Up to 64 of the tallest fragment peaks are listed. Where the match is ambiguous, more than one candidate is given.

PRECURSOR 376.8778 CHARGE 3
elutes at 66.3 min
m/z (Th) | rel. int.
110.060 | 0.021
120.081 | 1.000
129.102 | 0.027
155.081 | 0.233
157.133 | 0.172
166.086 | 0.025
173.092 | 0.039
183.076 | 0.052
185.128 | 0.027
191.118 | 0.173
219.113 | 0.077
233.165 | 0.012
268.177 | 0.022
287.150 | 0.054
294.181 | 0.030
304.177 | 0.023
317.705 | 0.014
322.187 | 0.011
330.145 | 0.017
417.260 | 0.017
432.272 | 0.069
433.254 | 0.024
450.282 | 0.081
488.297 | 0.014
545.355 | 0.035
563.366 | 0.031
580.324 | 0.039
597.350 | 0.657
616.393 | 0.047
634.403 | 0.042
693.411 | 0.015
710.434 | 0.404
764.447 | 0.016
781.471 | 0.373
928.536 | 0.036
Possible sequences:
#1 EAFAIFRKF | 0.99
Modified residues: none; Chemical formula: C56H81N13O12; Calculated monoisotopic mass: 1127.6128 Da; Precursor mass error: -1.1 ppm; Share of listed intensity explained: 87%; Backbone bonds with an ion: 7 of 8; Organism: Homo sapiens; Measured neutral mass: 1127.612 Da
Explained peaks:
imm. F 120.081
int(AI-28) 157.133
y1 166.086
a2 173.092
b2-18 183.076
int(AI) 185.128
int(AF-28) 191.118
int(AF) 219.113
y2 294.181
int(FR) 304.177
b3-18 330.145
int(IFR) 417.260
y3-18 432.272
y3-17 433.254
y3 450.282
int(AIFR) 488.297
int(IFRK) 545.355
y4-17 580.324
y4 597.350
y5-17 693.411
y5 710.434
y6-17 764.447
y6 781.471
y7 928.536

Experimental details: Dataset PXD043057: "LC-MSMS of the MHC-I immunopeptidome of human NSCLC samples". Source species: Homo sapiens. These peptides were analyzed without prior protease digestion. Instrument of acquisition: orbitrap.